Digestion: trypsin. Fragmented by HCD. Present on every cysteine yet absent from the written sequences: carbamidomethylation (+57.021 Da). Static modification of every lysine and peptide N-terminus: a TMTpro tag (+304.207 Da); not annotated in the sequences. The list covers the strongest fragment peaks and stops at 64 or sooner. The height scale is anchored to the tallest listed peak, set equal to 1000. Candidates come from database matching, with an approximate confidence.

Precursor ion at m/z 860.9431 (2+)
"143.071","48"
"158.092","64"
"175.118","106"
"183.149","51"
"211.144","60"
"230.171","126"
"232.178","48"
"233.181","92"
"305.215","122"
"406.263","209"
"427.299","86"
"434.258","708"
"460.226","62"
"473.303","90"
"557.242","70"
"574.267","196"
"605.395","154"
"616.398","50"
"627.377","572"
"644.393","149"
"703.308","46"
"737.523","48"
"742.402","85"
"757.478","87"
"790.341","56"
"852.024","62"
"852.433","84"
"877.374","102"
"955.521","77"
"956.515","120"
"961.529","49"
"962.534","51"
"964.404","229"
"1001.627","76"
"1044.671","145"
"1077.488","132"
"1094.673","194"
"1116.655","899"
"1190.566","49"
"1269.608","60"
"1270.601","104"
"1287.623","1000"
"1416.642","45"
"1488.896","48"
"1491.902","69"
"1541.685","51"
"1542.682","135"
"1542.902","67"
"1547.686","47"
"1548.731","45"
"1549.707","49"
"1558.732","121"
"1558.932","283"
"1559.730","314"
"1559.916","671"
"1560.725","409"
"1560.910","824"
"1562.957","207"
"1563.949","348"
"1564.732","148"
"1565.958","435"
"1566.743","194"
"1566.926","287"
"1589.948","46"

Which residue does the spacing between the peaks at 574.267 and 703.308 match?
Spacing 129.041 -> glutamate (E), residue mass 129.043.

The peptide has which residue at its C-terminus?
Residue: arginine (R).

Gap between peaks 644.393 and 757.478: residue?
The two peaks differ by 113.085; this matches leucine or isoleucine (L/I), residue mass 113.084.

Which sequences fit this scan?
#1 EPLLSSSENGNGGR, probability 99%

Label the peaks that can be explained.
175.12	y1
460.23	y5
574.27	y6
703.31	y7
790.34	y8
877.37	y9
964.40	y10
1077.49	y11
1190.57	y12
1287.62	y13
434.26	b1
644.39	b3
757.48	b4
158.09	y1-NH3
557.24	y6-NH3
1269.61	y13-H2O
1270.60	y13-NH3
406.26	a1
616.40	a3
852.43	p-NH3++
305.22	cleaved tag

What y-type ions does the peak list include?
y1, y5, y6, y7, y8, y9, y10, y11, y12 and y13.

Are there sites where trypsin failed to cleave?
None present.

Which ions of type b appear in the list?
b1, b3 and b4.